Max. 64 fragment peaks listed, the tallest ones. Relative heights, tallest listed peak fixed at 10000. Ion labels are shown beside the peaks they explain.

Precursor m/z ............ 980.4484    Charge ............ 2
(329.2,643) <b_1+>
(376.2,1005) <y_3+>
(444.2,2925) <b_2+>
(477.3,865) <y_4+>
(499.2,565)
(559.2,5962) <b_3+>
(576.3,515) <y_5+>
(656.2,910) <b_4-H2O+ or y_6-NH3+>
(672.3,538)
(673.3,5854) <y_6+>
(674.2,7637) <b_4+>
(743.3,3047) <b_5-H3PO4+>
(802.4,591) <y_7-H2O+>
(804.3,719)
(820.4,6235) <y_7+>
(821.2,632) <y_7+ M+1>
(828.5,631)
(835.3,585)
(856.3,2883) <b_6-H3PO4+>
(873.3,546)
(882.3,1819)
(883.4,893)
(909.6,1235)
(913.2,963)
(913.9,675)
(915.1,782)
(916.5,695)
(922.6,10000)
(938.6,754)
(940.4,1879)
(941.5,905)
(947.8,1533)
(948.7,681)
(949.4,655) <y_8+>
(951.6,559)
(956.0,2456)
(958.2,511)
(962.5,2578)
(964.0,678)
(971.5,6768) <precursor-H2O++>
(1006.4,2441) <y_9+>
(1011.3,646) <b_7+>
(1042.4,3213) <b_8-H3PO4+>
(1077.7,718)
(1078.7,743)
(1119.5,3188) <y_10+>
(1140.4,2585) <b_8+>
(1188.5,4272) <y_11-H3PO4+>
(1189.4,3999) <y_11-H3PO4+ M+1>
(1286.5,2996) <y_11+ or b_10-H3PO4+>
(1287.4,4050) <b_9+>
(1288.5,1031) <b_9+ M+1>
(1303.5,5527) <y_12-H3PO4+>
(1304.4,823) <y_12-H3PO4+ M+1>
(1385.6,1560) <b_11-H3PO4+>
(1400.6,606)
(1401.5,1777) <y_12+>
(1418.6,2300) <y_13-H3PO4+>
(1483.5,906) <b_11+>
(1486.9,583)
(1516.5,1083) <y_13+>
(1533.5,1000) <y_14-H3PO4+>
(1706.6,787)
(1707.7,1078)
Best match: (tmt)-VDDDS(ph)LGEFPVTNSR
Confidence in the match: 99%
Share of listed intensity explained: 71%
Cleavages seen: 12 of 14
Source protein: Zinc finger protein ubi-d4 (DPF2, Q92785)
Protein positions: 138-152
Residues whose order the peaks leave open: N13-R15

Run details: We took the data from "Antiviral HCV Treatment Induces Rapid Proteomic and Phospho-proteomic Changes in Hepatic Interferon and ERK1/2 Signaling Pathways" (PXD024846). Sampled organism(s): Homo sapiens. Sample details: material: liver biopsy; clinical group: chronic hepatitis C virus infection; treatment: before and after direct-acting antiviral therapy mixed in TMT plex. The instrument used was Orbitrap Fusion. Fragment m/z values are accurate only to about 0.5.